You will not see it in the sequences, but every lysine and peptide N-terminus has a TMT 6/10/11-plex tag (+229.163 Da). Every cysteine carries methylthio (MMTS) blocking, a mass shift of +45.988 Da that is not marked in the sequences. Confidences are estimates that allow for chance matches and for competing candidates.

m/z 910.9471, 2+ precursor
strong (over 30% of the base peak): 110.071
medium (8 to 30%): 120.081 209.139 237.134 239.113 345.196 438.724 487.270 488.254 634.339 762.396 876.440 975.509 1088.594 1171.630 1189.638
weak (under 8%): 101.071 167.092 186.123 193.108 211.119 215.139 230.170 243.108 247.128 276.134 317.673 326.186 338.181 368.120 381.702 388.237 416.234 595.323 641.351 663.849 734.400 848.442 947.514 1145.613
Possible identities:
* DAAFQNVLTHVCLD	99%
Modifications: only the fixed ones | Monoisotopic mass: 1819.8800 Da | Error: -0.2 ppm | Explained intensity: 85% | Stretches of unproven order: V11-C12, L13-D14
Assigned peaks: {"imm Q": 101.071, "imm H": 110.071, "imm F": 120.081, "int(HV-CO)": 209.139, "int(TH-CO)": 211.119, "int(LT)": 215.139, "cleaved tag": 230.170, "int(HV)": 237.134, "int(TH)": 239.113, "int(QN)": 243.108, "y2+": 247.128, "int(FQ)": 276.134, "int(THV)": 338.181, "b1+": 345.196, "a2+": 388.237, "b2+": 416.234, "b3+": 487.270, "b4+": 634.339, "b10++": 663.849, "a5+": 734.400, "b5+": 762.396, "a6+": 848.442, "b6+": 876.440, "a7+": 947.514, "b7+": 975.509, "b8+": 1088.594, "b9-H2O+": 1171.630, "b9+": 1189.638}

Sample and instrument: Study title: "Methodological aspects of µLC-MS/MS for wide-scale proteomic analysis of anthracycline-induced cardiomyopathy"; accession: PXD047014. The sample was sourced from Oryctolagus cuniculus. The sample: strain: New Zealand White; material: left ventricular myocardium; tmt channels: daunorubicin-treated and saline control, 3 animals each. Proteins were subjected to digestion with trypsin. These are HCD spectra acquired on Q Exactive.